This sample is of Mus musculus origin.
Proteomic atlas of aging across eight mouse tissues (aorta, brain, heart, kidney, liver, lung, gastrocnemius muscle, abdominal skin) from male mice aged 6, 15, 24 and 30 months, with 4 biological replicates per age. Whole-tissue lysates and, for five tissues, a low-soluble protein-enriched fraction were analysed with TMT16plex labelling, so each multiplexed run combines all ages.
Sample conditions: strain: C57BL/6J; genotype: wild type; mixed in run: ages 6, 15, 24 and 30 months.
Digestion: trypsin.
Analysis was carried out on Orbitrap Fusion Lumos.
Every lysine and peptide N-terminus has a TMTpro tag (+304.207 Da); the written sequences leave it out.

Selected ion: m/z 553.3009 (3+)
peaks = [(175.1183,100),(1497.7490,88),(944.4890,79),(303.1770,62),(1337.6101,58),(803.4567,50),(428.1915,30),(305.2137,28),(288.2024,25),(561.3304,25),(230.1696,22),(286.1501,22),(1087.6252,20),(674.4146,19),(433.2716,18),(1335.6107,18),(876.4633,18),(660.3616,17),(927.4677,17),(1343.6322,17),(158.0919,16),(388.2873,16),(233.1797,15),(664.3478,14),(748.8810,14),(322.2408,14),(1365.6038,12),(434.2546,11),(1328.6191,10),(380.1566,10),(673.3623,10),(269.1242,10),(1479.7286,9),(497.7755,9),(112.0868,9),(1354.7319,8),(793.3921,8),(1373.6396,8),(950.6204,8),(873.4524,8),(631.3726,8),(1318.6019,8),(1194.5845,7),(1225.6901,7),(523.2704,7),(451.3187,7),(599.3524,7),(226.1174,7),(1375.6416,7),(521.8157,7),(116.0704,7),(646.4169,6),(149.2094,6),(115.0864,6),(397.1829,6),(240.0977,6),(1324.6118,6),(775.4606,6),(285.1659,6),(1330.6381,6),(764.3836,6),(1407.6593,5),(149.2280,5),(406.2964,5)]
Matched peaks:
175.1183 y_1+ +R
497.7755 y_5++
434.2546 b_1+ +E
664.3478 b_3+ +TE
793.3921 b_4+ +E
1225.6901 b_5+ +K
1354.7319 b_6+ +E
158.0919 y_1-NH3+
286.1501 y_2-H2O+
112.0868 imm(R-NH3)
305.2137 whole tag
First choice: ETEEKEER
Chance of being right: 98%
Formula: C57[13C]14H118N14[15N]4O26
Share of listed intensity explained: 21%
Backbone bonds with an ion: 6 of 7
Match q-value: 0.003
Precursor neutral mass: 1656.881 Da
Residues the ladder does not order: T2-E3